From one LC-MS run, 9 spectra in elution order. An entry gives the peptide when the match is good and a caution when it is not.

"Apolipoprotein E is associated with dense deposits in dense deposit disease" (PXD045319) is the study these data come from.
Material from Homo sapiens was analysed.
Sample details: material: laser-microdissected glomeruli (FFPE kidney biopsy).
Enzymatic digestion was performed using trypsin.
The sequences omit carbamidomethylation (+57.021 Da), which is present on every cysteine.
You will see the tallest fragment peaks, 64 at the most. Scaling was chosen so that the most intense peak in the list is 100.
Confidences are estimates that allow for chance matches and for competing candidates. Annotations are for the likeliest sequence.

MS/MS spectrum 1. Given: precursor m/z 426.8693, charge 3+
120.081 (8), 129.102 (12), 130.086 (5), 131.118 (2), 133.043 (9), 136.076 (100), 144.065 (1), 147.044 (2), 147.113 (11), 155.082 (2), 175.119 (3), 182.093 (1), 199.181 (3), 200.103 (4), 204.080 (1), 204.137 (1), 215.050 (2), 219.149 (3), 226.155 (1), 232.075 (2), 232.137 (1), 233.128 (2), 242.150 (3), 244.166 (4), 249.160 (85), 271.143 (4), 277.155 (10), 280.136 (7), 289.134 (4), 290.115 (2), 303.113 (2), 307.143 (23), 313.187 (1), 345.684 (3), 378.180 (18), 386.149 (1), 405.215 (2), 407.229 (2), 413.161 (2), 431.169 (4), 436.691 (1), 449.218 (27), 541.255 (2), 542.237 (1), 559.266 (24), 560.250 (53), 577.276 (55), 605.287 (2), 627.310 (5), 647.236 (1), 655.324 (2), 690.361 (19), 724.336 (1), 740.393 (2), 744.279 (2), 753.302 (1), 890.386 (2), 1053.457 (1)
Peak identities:
147.113	y_1
244.166	y_2
407.229	y_3
890.386	y_7
1053.457	y_8
226.155	b_2
436.691	b_7++
129.102	y_1-H2O
130.086	y_1-NH3
744.279	int. PYCN[+0.9840]AH
133.043	Imm-C(cam)
136.076	Imm-Y
Suggested sequence: KPYCN[+0.9840]AHYPK (prob. 0.40); else none of these (prob. 0.60)

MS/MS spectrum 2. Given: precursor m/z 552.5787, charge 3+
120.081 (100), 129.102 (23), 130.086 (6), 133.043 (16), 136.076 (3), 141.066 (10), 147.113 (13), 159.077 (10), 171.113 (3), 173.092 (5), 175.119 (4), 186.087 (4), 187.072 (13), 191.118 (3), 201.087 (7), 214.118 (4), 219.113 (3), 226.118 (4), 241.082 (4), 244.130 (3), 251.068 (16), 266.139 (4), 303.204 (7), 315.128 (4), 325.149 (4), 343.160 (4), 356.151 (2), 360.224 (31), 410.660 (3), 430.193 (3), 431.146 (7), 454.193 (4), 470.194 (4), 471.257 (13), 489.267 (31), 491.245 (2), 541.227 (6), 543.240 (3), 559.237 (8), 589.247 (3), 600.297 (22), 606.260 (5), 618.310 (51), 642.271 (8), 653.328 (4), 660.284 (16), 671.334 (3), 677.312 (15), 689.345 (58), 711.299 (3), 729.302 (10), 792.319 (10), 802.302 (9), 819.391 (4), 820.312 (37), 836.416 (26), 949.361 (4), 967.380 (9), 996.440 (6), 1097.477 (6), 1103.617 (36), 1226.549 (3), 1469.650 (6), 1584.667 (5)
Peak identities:
147.113	y_1
303.204	y_2
360.224	y_3
489.267	y_4
618.310	y_5
689.345	y_6
836.416	y_7
996.440	y_8
1097.477	y_9
1226.549	y_10
1469.650	y_12
1584.667	y_13
187.072	b_2
430.193	b_4
559.237	b_5
660.284	b_6
820.312	b_7
410.660	b_7++
967.380	b_8
129.102	y_1-H2O
130.086	y_1-NH3
471.257	y_4-H2O
600.297	y_5-H2O
671.334	y_6-H2O
819.391	y_7-NH3
541.227	b_5-H2O
642.271	b_6-H2O
802.302	b_7-H2O
949.361	b_8-H2O
159.077	a_2
792.319	a_7
173.092	int. AE-CO
191.118	int. FA-CO
201.087	int. AE
214.118	int. GK[+27.9949]
219.113	int. FA
244.130	int. DK
325.149	int. EGK[+27.9949]-H2O
343.160	int. EGK[+27.9949]
120.081	Imm-F
133.043	Imm-C(cam)
Suggested sequence: ADDKETCFAEEGK[+27.9949]K (prob. 0.90)
Intensity explained: 80%

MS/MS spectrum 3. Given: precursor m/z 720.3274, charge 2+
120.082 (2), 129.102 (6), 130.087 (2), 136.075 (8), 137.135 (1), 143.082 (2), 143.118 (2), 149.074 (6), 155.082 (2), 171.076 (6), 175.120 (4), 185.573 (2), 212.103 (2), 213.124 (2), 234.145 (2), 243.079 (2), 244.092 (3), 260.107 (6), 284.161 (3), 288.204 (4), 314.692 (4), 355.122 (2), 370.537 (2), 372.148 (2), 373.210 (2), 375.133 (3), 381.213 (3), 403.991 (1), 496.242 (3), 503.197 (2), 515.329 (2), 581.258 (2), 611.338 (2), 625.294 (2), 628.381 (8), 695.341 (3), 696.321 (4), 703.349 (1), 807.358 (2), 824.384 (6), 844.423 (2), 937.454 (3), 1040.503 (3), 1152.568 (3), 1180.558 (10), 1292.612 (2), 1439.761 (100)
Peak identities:
234.145	y_2
381.213	y_3
496.242	y_4
625.294	y_5
696.321	y_6
824.384	y_7
937.454	y_8
1180.558	y_10
260.107	b_2
375.133	b_3
503.197	b_4
129.102	y_1-H2O
130.087	y_1-NH3
807.358	y_7-NH3
243.079	b_2-NH3
120.082	Imm-F
Suggested sequence: MQDQLQAQ[+0.9840]DFSK (prob. 0.95)
Intensity explained: 23%

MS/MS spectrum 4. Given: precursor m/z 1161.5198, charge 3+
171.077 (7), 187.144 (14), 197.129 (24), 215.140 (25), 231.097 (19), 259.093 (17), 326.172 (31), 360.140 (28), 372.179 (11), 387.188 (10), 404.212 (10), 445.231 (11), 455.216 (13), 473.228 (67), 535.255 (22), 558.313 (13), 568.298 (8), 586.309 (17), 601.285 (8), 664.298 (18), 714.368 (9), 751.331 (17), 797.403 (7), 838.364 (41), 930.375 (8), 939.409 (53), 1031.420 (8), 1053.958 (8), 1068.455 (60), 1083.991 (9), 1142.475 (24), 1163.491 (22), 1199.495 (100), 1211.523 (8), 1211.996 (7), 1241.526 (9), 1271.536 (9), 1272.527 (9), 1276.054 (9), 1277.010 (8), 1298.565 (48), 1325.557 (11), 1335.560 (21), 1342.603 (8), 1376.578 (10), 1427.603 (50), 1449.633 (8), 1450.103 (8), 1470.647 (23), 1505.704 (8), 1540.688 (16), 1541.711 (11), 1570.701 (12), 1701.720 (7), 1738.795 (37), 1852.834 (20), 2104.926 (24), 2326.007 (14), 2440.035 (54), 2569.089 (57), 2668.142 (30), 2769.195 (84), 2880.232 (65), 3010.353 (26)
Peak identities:
404.212	y_3
535.255	y_4
664.298	y_5
751.331	y_6
838.364	y_7
939.409	y_8
1068.455	y_9
1199.495	y_10
1298.565	y_11
1427.603	y_12
1540.688	y_13
1738.795	y_15
1852.834	y_16
2104.926	y_18
2440.035	y_21
2569.089	y_22
2668.142	y_23
2769.195	y_24
3010.353	y_26
215.140	b_2
473.228	b_4
586.309	b_5
714.368	b_6
387.188	y_3-NH3
1211.523	y_21-H2O++
1211.996	y_21-NH3++
1376.578	y_24-NH3++
2880.232	y_25-NH3
197.129	b_2-H2O
326.172	b_3-H2O
455.216	b_4-H2O
568.298	b_5-H2O
797.403	b_7-H2O
1083.991	b_19-H2O++
187.144	a_2
445.231	a_4
558.313	a_5
231.097	int. TE
259.093	int. EE
360.140	int. TEE
372.179	int. EEL
Suggested sequence: LTEELQTVEN[+0.9840]GYHDNPTLEVMETSSEMQEK (prob. 0.55); else LTEELQTVENGYHDN[+0.9840]PTLEVMETSSEMQEK (prob. 0.05); else none of these (prob. 0.40)
Positional isomers that this scan does not fully resolve.

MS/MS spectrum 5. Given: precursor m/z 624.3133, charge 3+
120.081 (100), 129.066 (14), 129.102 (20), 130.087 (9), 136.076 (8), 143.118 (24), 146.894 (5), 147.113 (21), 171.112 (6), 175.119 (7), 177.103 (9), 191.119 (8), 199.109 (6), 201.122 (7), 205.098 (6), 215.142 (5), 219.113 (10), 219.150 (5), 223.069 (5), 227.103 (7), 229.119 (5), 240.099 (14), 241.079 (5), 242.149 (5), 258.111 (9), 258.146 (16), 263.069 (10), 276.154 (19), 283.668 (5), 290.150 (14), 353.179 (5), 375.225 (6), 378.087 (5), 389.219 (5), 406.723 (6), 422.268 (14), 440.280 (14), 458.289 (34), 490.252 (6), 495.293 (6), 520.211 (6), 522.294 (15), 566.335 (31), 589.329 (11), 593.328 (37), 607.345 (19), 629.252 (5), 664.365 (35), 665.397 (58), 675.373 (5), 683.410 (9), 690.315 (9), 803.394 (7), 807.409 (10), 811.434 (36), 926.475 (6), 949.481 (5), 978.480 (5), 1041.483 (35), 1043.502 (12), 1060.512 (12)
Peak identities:
147.113	y_1
276.154	y_2
375.225	y_3
522.294	y_4
593.328	y_5
664.365	y_6
811.434	y_7
926.475	y_8
1041.483	y_9
807.409	y_14++
258.111	b_2
683.410	b_6
1060.512	b_9
129.102	y_1-H2O
130.087	y_1-NH3
258.146	y_2-H2O
240.099	b_2-H2O
241.079	b_2-NH3
353.179	b_3-H2O
495.293	b_4-H2O
566.335	b_5-H2O
283.668	b_5-H2O++
665.397	b_6-H2O
406.723	b_7-H2O++
143.118	int. AV-CO
171.112	int. AV
191.119	int. FA-CO
201.122	int. VE-CO
219.113	int. FA
229.119	int. VE
242.149	int. QL
263.069	int. M[+15.9949]D
290.150	int. FAA
389.219	int. AAFV
120.081	Imm-F
Suggested sequence: EQLK[+14.0157]AVM[+15.9949]DDFAAFVEK (prob. 0.90)
Intensity explained: 73%

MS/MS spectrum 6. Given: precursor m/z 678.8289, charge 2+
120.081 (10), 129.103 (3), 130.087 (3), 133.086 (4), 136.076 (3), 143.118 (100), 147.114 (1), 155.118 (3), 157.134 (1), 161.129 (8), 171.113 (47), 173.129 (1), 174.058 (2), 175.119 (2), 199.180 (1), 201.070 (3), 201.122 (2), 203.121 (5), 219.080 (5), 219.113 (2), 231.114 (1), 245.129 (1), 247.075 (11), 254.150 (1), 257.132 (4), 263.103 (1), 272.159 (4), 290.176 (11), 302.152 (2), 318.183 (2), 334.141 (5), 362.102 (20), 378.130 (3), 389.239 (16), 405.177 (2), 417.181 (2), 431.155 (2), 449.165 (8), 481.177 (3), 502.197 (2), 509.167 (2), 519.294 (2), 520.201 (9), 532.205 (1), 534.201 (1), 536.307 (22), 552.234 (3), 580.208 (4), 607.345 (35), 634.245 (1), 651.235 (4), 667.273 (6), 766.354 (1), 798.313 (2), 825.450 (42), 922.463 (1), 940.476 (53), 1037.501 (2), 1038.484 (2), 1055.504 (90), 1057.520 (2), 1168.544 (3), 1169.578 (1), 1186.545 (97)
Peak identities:
147.114	y_1
389.239	y_3
536.307	y_4
607.345	y_5
825.450	y_7
940.476	y_8
1055.504	y_9
1186.545	y_10
171.113	b_2
302.152	b_3
417.181	b_4
532.205	b_5
129.103	y_1-H2O
130.087	y_1-NH3
272.159	y_2-H2O
922.463	y_8-H2O
1037.501	y_9-H2O
1038.484	y_9-NH3
1168.544	y_10-H2O
143.118	a_2
203.121	int. VM-CO
219.080	int. MD-CO
219.113	int. FA
231.114	int. VM
247.075	int. MD
263.103	int. DF
318.183	int. AFV
334.141	int. DFA
362.102	int. MDD
378.130	int. DDF
405.177	int. DFAA
449.165	int. DDFA
509.167	int. MDDF
120.081	Imm-F
Suggested sequence: AVMDDFAAFVE[+14.0157]K (prob. 0.70); else AVMDDFAAFVEK[+14.0157] (prob. 0.20)
Positional isomers that this scan does not fully resolve.

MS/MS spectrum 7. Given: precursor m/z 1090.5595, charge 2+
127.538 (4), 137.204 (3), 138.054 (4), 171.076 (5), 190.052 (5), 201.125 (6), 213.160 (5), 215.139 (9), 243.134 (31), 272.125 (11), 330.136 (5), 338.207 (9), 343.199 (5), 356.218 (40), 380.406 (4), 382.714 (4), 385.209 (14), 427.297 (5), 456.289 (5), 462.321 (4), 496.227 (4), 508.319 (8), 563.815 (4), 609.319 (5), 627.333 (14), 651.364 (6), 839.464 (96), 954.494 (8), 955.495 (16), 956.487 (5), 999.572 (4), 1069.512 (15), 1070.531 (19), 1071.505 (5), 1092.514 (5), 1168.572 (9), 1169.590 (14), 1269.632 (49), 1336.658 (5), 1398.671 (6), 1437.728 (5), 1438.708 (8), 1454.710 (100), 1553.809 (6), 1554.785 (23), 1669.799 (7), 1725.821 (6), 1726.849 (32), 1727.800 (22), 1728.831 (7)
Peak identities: -
Suggested sequence: unassigned

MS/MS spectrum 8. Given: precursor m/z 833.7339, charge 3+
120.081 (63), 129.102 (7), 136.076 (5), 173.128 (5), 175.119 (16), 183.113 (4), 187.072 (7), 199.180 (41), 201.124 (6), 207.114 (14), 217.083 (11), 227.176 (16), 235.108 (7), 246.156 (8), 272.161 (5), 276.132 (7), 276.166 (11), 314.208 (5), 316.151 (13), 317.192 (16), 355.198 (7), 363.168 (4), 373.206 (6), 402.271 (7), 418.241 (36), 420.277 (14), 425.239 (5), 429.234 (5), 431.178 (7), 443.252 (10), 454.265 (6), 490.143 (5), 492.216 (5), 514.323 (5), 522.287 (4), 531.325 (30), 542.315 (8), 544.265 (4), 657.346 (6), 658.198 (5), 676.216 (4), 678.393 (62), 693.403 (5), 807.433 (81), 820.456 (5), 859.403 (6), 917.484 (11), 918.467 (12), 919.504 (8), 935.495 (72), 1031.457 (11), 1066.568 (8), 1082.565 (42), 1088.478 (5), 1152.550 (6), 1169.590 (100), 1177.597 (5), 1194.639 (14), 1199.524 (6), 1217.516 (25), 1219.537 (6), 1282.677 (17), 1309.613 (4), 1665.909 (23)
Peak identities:
678.393	y_6
807.433	y_7
935.495	y_8
1082.565	y_9
1169.590	y_10
1282.677	y_11
227.176	b_2
314.208	b_3
443.252	b_4
542.315	b_5
657.346	b_6
859.403	b_8
1031.457	b_10
1088.478	b_11
1217.516	b_12
129.102	y_1-H2O
201.124	y_2-NH3
272.161	y_3-NH3
917.484	y_8-H2O
918.467	y_8-NH3
1152.550	y_10-NH3
425.239	b_4-H2O
1199.524	b_12-H2O
199.180	a_2
514.323	a_5
187.072	int. GE
207.114	int. SF-CO
217.083	int. SE
235.108	int. SF
316.151	int. SEV
363.168	int. SFQ
429.234	int. ISEV
431.178	int. SEVD
120.081	Imm-F
Suggested sequence: LISEVDSDGDGEISFQEFLT[+27.9949]AAK (prob. 0.85); else none of these (prob. 0.15)
Intensity explained: 71%

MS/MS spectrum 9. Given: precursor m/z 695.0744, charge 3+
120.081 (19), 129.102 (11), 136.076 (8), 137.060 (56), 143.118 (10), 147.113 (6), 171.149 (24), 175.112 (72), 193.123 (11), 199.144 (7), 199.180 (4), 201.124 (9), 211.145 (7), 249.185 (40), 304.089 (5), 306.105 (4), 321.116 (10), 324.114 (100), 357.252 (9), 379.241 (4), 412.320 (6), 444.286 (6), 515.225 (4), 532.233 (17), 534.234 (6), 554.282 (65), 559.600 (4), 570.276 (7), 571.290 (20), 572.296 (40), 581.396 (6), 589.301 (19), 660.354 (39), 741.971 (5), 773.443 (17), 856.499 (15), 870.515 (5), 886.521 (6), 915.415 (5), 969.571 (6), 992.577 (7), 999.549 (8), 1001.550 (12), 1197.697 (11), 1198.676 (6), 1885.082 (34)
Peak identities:
147.113	y_1
357.252	y_3
444.286	y_4
660.354	y_6
773.443	y_7
886.521	y_8
1001.550	y_9
741.971	y_13++
1885.082	y_16
992.577	y_17++
199.144	b_2
856.499	b_7
969.571	b_8
1197.697	b_10
129.102	y_1-H2O
171.149	a_2
Suggested sequence: VVECIK[+14.0157]IILDLISESPIK (prob. 0.80); else VVE[+14.0157]CIKIILDLISESPIK (prob. 0.10); else none of these (prob. 0.10)
Positional isomers that this scan does not fully resolve.